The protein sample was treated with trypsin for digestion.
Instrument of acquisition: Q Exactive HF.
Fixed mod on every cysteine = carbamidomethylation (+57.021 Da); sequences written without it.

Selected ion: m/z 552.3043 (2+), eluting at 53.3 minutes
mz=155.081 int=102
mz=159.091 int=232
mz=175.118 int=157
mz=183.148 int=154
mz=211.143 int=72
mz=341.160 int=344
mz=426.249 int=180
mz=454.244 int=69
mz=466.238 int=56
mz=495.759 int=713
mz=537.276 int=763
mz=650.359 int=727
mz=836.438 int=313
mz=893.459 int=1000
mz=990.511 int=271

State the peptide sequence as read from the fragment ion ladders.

In neutral form, the 2+ precursor at m/z 552.3043 has a mass of 1102.594 Da.

From a start of water plus a proton (19.018), the y ions read from the C-terminal end:
y1 175.118: +156.100 = R
y3 466.238: +291.120 = a gap that could be Q + Y
y4 537.276: +71.038 = A
y5 650.359: +113.083 = L/I
y6 836.438: +186.079 = W
y7 893.459: +57.021 = G
y8 990.511: +97.052 = P
Remaining mass between the last y ion and MH+: 113.09 = L/I

The b series goes from the N-terminus, and its starting value is a proton (1.007):
b2 211.143: +210.136 = a gap that could be L/I + P
b4 454.244: +243.101 = a gap that could be D + Q, or E + N, or G + W

What the steps support is LPGWLA<gap 291.120>R; they leave the rest open. Any L could be I.

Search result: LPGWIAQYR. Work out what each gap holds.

QY accounts for the 291.120 gap (calc. 291.122).
The peptide's calculated mass is 1102.592 Da.

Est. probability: 99%
Fragment ions:
155.081 → int PG
159.091 → imm(W)
175.118 → y1
183.148 → a2
211.143 → b2
341.160 → int PGW
426.249 → a4
454.244 → b4
466.238 → y3
495.759 → y8^2+
537.276 → y4
650.359 → y5
836.438 → y6
893.459 → y7
990.511 → y8